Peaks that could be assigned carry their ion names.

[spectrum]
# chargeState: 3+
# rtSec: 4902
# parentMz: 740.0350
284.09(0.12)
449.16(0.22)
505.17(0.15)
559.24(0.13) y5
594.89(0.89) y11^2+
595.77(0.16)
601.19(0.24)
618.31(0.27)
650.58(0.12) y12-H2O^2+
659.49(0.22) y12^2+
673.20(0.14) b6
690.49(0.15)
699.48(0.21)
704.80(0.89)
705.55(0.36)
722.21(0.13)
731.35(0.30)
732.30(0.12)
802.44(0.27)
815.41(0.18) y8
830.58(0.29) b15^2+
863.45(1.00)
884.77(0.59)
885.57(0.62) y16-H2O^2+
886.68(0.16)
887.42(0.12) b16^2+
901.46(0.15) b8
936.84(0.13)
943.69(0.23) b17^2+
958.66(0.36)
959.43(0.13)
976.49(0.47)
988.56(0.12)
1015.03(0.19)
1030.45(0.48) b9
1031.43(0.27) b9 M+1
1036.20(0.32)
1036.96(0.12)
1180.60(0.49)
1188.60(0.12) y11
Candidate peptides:
1) VEAMIEDLEPFEGQALLDAK, probability 0.90
Mods: none; Elemental formula: C98H156N22O34S; Mass error: -2.0 ppm; Explained intensity: 34%; Bond coverage: 7 of 19; Measured neutral mass: 2217.083 Da

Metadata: The peptides result from digestion with trypsin. The spectra were recorded with CID fragmentation. Fragment tolerance: 0.5 m/z.